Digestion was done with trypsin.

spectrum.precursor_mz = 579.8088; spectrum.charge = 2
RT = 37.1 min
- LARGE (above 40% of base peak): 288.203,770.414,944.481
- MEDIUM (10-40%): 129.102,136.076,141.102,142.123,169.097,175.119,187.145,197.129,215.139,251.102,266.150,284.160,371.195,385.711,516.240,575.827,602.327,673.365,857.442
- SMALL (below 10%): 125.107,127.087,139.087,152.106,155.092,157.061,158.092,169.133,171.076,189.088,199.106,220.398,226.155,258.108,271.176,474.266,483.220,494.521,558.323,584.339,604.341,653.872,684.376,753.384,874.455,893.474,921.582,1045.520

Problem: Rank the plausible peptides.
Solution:
* LTSSPAGAADLR: 99%

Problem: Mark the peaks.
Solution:
mz,ion
141.102,internal PA-CO
158.092,y_1-NH3
169.097,internal PA
171.076,internal TS-H2O
175.119,y_1
187.145,a_2
189.088,internal TS
197.129,b_2-H2O
215.139,b_2
258.108,internal AAD
271.176,y_2-NH3
284.160,b_3-H2O
288.203,y_2
371.195,b_4-H2O
385.711,y_8++
474.266,y_4
483.220,internal PAGAAD
602.327,y_6
673.365,y_7
753.384,y_8-NH3
770.414,y_8
857.442,y_9
944.481,y_10
1045.520,y_11

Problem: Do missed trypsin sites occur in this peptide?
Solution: Count: 0.

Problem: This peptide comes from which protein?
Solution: E3 ubiquitin-protein ligase listerin (PTSG_04311, F2U867, Salpingoeca rosetta), residues 768 to 779.

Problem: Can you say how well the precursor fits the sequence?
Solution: A theoretical m/z of 579.8093 puts the error at -0.9 ppm.

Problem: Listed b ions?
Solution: b2.